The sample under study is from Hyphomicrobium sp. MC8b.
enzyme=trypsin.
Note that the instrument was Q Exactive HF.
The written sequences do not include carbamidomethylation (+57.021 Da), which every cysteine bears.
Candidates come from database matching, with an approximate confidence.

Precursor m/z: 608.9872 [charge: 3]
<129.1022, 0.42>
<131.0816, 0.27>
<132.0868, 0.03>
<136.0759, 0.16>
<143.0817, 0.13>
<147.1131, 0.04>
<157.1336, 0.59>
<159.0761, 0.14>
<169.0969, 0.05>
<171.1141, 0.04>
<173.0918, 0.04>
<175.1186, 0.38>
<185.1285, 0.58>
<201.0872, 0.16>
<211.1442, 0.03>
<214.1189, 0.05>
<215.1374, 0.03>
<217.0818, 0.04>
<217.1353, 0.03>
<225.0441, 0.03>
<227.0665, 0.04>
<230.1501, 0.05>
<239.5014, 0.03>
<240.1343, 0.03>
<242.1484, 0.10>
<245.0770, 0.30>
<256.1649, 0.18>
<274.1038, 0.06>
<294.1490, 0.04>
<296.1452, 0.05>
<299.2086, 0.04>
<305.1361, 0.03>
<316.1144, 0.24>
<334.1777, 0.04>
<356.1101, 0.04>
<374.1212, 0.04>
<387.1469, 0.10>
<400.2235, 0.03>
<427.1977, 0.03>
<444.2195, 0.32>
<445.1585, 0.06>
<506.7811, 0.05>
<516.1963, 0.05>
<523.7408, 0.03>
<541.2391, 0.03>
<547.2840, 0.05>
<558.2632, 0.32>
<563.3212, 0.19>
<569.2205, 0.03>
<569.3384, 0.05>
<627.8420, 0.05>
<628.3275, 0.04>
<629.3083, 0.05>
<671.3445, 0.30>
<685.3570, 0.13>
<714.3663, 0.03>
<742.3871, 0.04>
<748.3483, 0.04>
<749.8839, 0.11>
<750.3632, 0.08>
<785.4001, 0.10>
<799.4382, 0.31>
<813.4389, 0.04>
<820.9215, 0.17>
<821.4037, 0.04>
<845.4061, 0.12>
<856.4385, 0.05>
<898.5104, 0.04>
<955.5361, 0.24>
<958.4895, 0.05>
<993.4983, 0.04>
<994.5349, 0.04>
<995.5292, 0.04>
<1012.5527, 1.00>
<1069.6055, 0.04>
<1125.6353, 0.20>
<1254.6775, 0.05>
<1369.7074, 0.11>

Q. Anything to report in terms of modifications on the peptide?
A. No, none.

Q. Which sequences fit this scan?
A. VAVGEDEIGGVKINPGDR (0.99)

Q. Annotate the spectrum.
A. y1 (175.1186) | y4 (444.2195) | y5 (558.2632) | y6 (671.3445) | y7 (799.4382) | y7++ (400.2235) | y8 (898.5104) | y9 (955.5361) | y10 (1012.5527) | y10++ (506.7811) | y11 (1125.6353) | y11++ (563.3212) | y12 (1254.6775) | y12++ (627.8420) | y13 (1369.7074) | y13++ (685.3570) | y14++ (749.8839) | b2 (171.1141) | y4-NH3 (427.1977) | y5-NH3 (541.2391) | y10-H2O (994.5349) | y10-NH3 (995.5292) | int GGV (214.1189) | int ED-CO (217.0818) | int ED-H2O (227.0665) | int ED (245.0770) | int EDE-H2O (356.1101) | int EDE (374.1212)